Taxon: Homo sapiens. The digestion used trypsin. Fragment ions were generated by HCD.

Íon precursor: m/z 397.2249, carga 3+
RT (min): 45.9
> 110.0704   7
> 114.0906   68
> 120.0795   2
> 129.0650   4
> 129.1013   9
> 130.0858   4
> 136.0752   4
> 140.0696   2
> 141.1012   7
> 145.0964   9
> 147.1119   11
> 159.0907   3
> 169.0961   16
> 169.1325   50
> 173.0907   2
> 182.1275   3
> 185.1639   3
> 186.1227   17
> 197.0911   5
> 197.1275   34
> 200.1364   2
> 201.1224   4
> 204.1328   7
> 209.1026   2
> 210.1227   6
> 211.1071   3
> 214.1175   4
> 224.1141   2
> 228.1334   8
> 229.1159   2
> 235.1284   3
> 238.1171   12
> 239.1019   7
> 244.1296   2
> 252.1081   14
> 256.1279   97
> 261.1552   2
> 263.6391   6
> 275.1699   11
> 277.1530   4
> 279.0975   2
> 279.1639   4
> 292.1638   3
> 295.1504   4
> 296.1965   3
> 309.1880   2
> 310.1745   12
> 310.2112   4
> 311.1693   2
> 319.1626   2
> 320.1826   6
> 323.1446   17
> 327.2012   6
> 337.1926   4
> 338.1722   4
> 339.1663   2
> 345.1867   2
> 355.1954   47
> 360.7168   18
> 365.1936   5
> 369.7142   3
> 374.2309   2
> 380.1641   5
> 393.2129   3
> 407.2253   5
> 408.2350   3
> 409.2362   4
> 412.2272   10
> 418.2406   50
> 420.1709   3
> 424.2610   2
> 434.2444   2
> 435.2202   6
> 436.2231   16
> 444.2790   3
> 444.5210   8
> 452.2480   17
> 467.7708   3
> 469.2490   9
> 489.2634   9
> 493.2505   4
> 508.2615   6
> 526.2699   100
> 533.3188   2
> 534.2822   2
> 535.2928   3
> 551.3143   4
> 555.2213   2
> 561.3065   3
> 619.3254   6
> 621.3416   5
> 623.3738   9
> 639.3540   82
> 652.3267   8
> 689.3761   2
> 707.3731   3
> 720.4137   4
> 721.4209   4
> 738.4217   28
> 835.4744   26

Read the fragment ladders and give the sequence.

The precursor, m/z 397.2249 with charge state 3+, has neutral mass 1188.653 Da.

Series: y; read from: C-terminus; start: water plus a proton (19.018):
y1 147.1119: +128.0941 = K
y2 204.1328: +57.0209 = G
y3 275.1699: +71.0371 = A
y4 412.2272: +137.0573 = H
y5 469.2490: +57.0218 = G
y6 526.2699: +57.0209 = G
y7 639.3540: +113.0841 = L/I
y8 738.4217: +99.0677 = V
y9 835.4744: +97.0527 = P
Delta (MH+ - last y): 354.19 = a gap of unknown composition

b fragments, read from the N-terminus, starting with one proton (1.007):
b(n) 256.1279: +255.1206 = a gap of unknown composition
b(n) 355.1954: +99.0675 = V
b(n) 452.2480: +97.0526 = P
b(n) 551.3143: +99.0663 = V
b(n) 721.4209: +170.1066 = perhaps A + V, or G + L/I (order unknown)

These steps get as far as (255.1206 Da)VPVLGGHAGK, leaving the gaps open. L = Leu or Ile.

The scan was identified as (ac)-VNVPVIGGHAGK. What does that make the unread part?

(ac)-VN accounts for the 255.1206 gap (calc. 255.122).
Its calculated mass is 1188.662 Da, and the precursor gives 1188.653.

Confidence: confident
Interpreted peaks: 110.07 immonium H, 114.09 a1, 129.07 int. AG, 129.10 y1-18, 130.09 y1-17, 147.11 y1, 169.13 int. VP-28, 186.12 y2-18, 197.13 int. VP, 204.13 y2, 209.10 int. HA, 214.12 int. NV, 228.13 a2, 235.13 y5^2, 238.12 b2-18, 239.10 b2-17, 252.11 int. GGH, 256.13 b2, 263.64 y6^2, 275.17 y3, 279.16 y9^3, 296.20 int. VPV, 310.21 int. PVI, 311.17 int. NVP, 320.18 y7^2, 323.14 int. GGHA, 327.20 a3, 338.17 b3-17, 355.20 b3, 365.19 int. IGGH, 369.71 y8^2, 412.23 y4, 418.24 y9^2, 435.22 b4-17, 452.25 b4, 467.77 y10^2, 469.25 y5, 526.27 y6, 551.31 b5, 639.35 y7, 721.42 b7, 738.42 y8, 835.47 y9